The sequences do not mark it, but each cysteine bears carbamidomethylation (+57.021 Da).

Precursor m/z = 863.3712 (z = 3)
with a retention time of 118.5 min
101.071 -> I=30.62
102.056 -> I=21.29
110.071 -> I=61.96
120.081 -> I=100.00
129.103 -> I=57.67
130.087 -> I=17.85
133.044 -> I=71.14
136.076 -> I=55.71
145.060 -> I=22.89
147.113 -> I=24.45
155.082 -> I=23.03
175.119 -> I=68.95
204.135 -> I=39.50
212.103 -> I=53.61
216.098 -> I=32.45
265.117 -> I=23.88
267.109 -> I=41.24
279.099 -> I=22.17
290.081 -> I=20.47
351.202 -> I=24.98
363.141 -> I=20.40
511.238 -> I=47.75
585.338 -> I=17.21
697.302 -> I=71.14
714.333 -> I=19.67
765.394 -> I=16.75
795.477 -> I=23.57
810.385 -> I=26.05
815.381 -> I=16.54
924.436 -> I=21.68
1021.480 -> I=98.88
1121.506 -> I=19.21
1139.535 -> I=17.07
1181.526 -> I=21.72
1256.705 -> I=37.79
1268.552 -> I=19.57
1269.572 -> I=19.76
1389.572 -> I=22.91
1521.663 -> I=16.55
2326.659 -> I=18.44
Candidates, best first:
1. EHNLHTVCEEASCPNIGECFGK - very strong, 99%
Elemental formula: C106H162N32O38S3; Calculated mass: 2587.0890 Da; Precursor mass error: +1.1 ppm; Backbone bonds with an ion: 11 of 21; Protein match: Lipoyl synthase (lipA, Q7WR00); Location: 73-94; Organism: Bordetella bronchiseptica; Neutral mass: 2587.092 Da; Order taken from the database: E1-H2, N3-A11, G17-E18
Explained peaks:
101.071 -> I=30.62 (unassigned)
102.056 -> I=21.29 (a1)
110.071 -> I=61.96 (immonium H)
120.081 -> I=100.00 (immonium F)
129.103 -> I=57.67 (y1-H2O)
130.087 -> I=17.85 (y1-NH3)
133.044 -> I=71.14 (immonium C(cam))
136.076 -> I=55.71 (unassigned)
145.060 -> I=22.89 (unassigned)
147.113 -> I=24.45 (y1)
155.082 -> I=23.03 (unassigned)
175.119 -> I=68.95 (unassigned)
204.135 -> I=39.50 (y2)
212.103 -> I=53.61 (internal PN)
216.098 -> I=32.45 (unassigned)
265.117 -> I=23.88 (unassigned)
267.109 -> I=41.24 (b2)
279.099 -> I=22.17 (unassigned)
290.081 -> I=20.47 (internal CE)
351.202 -> I=24.98 (y3)
363.141 -> I=20.40 (b3-H2O)
511.238 -> I=47.75 (y4)
585.338 -> I=17.21 (unassigned)
697.302 -> I=71.14 (y6)
714.333 -> I=19.67 (b6-H2O)
765.394 -> I=16.75 (unassigned)
795.477 -> I=23.57 (unassigned)
810.385 -> I=26.05 (y7)
815.381 -> I=16.54 (unassigned)
924.436 -> I=21.68 (y8)
1021.480 -> I=98.88 (y9)
1121.506 -> I=19.21 (unassigned)
1139.535 -> I=17.07 (unassigned)
1181.526 -> I=21.72 (y10)
1256.705 -> I=37.79 (unassigned)
1268.552 -> I=19.57 (y11)
1269.572 -> I=19.76 (unassigned)
1389.572 -> I=22.91 (b12-H2O)
1521.663 -> I=16.55 (unassigned)
2326.659 -> I=18.44 (unassigned)

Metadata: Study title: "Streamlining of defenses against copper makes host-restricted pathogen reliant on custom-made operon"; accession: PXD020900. Taxonomy: Bordetella bronchiseptica. Recorded for this sample: material: cells; medium: Stainer-Scholte medium. The digesting enzyme was trypsin. The peptides were measured on Q Exactive.